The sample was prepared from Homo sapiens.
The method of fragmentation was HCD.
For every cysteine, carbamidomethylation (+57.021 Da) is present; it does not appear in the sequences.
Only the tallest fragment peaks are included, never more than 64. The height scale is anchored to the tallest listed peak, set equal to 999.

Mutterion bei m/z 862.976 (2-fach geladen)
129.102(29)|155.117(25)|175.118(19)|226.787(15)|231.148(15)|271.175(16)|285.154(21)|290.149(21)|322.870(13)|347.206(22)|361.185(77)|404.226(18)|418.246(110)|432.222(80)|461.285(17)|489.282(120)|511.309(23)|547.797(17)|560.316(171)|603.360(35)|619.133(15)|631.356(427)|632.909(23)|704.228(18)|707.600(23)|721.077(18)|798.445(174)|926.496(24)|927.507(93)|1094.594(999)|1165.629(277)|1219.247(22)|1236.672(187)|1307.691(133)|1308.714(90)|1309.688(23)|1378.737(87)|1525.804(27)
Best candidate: KAFAAAAPAQPGQVLER [firm, 99%]
Theoretical neutral mass: 1723.9370 Da
Matched intensity: 89%
Bonds covered: 10 of 16
Source protein: Uncharacterized protein C8orf74 (C8orf74, Q6P047)
Location: 199-215
Organism: Homo sapiens
Precursor neutral mass: 1723.937 Da
Order not shown by the fragments: K1-A2, P8-A9, P11-V14, L15-E16
Identified fragments:
175.118 y1+
798.445 y7+
926.496 y8+
1094.594 y10+
547.797 y10++
1165.629 y11+
1236.672 y12+
1307.691 y13+
1378.737 y14+
1525.804 y15+
347.206 b3+
418.246 b4+
489.282 b5+
560.316 b6+
631.356 b7+
927.507 b10+
1308.714 b14+
461.285 a5+
603.360 a7+
285.154 internal-GQV
290.149 internal-AFA
361.185 internal-AFAA